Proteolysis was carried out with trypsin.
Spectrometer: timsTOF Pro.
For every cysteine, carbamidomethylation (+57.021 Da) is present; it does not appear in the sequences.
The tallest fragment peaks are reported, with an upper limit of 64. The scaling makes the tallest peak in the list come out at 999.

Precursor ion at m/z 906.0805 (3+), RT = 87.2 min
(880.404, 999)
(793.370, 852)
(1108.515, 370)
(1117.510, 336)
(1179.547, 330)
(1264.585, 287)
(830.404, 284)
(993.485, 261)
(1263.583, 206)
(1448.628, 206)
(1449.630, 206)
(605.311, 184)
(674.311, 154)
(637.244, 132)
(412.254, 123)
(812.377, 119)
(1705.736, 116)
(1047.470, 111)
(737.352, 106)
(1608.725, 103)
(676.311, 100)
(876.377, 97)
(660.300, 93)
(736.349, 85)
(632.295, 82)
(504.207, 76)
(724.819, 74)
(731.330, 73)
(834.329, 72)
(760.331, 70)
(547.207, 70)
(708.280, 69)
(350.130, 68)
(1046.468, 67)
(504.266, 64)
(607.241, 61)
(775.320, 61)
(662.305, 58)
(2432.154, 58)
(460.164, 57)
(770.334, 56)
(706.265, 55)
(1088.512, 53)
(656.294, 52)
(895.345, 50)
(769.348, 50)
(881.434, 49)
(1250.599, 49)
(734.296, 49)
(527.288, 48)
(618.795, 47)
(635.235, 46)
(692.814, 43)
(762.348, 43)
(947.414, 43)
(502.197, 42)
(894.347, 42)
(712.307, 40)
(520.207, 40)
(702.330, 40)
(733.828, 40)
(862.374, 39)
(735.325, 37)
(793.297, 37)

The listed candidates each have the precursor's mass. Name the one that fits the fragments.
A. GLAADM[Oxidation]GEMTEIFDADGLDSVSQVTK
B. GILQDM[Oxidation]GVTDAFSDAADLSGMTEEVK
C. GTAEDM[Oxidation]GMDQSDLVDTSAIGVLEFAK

The peptide is GILQDM[Oxidation]GVTDAFSDAADLSGMTEEVK (B). Matched fragment ions of the b and y series: 0 for A, 18 for B and 1 for C.

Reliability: 99%
Interpreted peaks: y8+ = 880.40, y7+ = 793.37, y10+ = 1108.52, b11+ = 1117.51, y11+ = 1179.55, b12+ = 1264.59, b8+ = 830.40, y9+ = 993.49, b14-H2O+ = 1448.63, b14-NH3+ = 1449.63, y5+ = 605.31, b6+ = 674.31, b4+ = 412.25, b17-H2O+ = 1705.74, b16+ = 1608.73, y6+ = 736.35, internal LQDM[Oxidation] = 504.21, b7+ = 731.33, internal FSD = 350.13, b10+ = 1046.47, y4+ = 504.27, b6-H2O+ = 656.29, y12+ = 1250.60, b5+ = 527.29